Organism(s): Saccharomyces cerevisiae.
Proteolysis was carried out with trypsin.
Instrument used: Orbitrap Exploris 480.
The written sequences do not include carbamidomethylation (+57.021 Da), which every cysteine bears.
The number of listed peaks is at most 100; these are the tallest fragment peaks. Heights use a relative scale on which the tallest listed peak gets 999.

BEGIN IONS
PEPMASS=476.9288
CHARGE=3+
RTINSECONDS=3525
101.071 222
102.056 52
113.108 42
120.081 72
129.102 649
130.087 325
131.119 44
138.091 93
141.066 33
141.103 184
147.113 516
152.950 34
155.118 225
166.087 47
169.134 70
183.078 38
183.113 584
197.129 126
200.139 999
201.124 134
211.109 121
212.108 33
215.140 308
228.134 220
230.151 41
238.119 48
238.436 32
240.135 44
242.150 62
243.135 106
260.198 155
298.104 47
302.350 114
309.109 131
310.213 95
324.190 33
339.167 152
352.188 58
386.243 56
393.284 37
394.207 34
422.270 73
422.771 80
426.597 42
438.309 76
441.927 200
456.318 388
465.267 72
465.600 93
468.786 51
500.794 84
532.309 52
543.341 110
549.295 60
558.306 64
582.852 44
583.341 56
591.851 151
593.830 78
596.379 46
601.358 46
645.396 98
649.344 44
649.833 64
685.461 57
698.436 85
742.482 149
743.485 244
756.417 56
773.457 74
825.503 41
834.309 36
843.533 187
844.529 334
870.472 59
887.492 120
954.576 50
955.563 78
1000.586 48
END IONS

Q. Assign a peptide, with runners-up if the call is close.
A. LEADLNQLEQKK
ID confidence: high

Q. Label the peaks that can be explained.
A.
imm(Q) 101.07
imm(E) 102.06
y1-H2O+ 129.10
y1-NH3+ 130.09
y1+ 147.11
a2+ 215.14
b2+ 243.14
y3-NH3+ 386.24
y8++ 500.79
y4+ 532.31
y9-H2O++ 549.30
y9++ 558.31
y10++ 593.83
y5+ 645.40
y11-H2O++ 649.34
y11-NH3++ 649.83
y6-NH3+ 756.42
y6+ 773.46
y7-NH3+ 870.47
y7+ 887.49
y8+ 1000.59

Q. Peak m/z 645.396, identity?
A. m/z 645.396 is due to y5+, that is, the last 5 residues (LEQKK), charge 1+.

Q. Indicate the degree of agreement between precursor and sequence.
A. From the calculated m/z, 476.9279, an error of +1.8 ppm follows.

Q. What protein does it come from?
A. Mitochondrial inner membrane i-AAA protease supercomplex subunit MGR3 (MGR3, Q04472), residues 364 to 375.

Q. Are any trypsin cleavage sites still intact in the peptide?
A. Yes, 1; the enzyme did not cut after K11.